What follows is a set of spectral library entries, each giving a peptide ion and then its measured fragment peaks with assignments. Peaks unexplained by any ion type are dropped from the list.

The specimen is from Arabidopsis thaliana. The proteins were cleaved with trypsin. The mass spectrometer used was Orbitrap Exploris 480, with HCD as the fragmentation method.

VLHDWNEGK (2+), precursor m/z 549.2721
129.103 24 y1-H2O
130.087 11 y1-NH3
147.113 16 y1
185.165 35 a2
186.124 6 y2-H2O
204.135 30 y2
213.160 6 b2
223.156 3 internal-LH-CO
244.094 2 internal-NE
251.151 8 internal-LH
253.094 18 internal-HD
302.115 2 internal-DW
315.167 7 y3-H2O
332.209 3 b3-H2O
333.178 5 y3
350.219 13 b3
366.178 3 internal-LHD
416.158 2 internal-DWN
434.192 5 y7-H2O++
434.686 3 y7-NH3++
439.173 4 internal-HDW
443.197 100 y7++
447.220 8 y4
465.247 7 b4
499.739 20 y8++
545.201 2 internal-DWNE
553.216 7 internal-HDWN
616.275 2 y5-NH3
633.301 22 y5
651.326 2 b5
730.318 2 y6-H2O
731.302 3 y6-NH3
748.328 49 y6
765.370 5 b6
867.375 5 y7-H2O
868.367 4 y7-NH3
885.387 42 y7
894.412 5 b7
998.471 5 y8
How sure: 0.99

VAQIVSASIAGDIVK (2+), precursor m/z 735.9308
129.103 8 y1-H2O
130.087 4 y1-NH3
143.118 11 a2
147.113 9 y1
171.113 23 b2
200.104 22 internal-AQ
213.161 6 internal-IV
214.156 18 internal-QI-CO
242.151 12 internal-QI
246.182 6 y2
299.172 100 b3
313.188 10 internal-AQI
357.179 6 internal-IAGD
359.266 7 y3
384.263 11 a4
412.256 29 b4
474.296 5 y4
511.330 7 b5
531.316 16 y5
580.345 5 b6-H2O
602.353 23 y6
641.875 5 y13-H2O++
715.437 16 y7
802.468 32 y8
873.506 26 y9
960.539 95 y10
1059.608 94 y11
1172.692 33 y12
How sure: 0.99

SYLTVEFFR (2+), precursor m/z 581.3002
120.081 10 immonium F
136.076 18 immonium Y
158.093 2 y1-NH3
173.129 3 internal-TV-CO
175.120 11 y1
187.145 8 internal-LT-CO
197.129 2 internal-LT-H2O
201.124 3 internal-TV
215.140 8 internal-LT
223.108 100 a2
229.119 2 internal-VE
251.103 39 b2
305.162 6 y2-NH3
322.188 3 y2
330.166 2 internal-TVE
364.187 5 b3
447.225 4 b4-H2O
452.231 3 y3-NH3
465.238 2 b4
469.258 12 y3
477.239 1 internal-TVEF
598.300 27 y4
675.333 2 b6-H2O
697.369 29 y5
780.406 2 y6-H2O
798.417 60 y6
893.489 7 y7-H2O
911.501 50 y7
How sure: 0.99